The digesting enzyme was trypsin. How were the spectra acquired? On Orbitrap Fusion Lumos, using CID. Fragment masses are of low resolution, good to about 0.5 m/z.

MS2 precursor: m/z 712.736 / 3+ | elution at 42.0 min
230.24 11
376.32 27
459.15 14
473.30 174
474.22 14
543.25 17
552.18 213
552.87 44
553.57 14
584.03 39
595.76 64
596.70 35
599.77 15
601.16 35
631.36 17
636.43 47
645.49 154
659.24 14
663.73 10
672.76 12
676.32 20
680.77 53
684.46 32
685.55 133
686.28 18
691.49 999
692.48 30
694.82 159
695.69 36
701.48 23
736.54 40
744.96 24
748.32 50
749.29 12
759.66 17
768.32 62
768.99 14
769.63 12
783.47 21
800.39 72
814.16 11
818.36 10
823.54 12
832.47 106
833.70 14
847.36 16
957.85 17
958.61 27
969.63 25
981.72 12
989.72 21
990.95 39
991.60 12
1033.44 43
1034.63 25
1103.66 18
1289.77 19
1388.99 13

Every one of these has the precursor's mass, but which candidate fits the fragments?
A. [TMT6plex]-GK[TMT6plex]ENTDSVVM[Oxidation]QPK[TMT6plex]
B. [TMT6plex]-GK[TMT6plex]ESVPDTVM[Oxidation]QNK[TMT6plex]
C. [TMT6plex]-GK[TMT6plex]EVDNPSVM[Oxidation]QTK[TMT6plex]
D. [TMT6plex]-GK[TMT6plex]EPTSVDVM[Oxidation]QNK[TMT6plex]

A, peptide [TMT6plex]-GK[TMT6plex]ENTDSVVM[Oxidation]QPK[TMT6plex].

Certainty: almost certain
Labelled peaks:
y1 376.32
y2 473.30
y3 601.16
y4 748.32
y7 1033.44
b6 2+ 552.18
b7 2+ 595.76
b8 2+ 645.49
b9 2+ 694.82
b10 2+ 768.32
b11 2+ 832.47
b8-H2O 2+ 636.43
y2 isotope 474.22
y4 isotope 749.29
y7 isotope 1034.63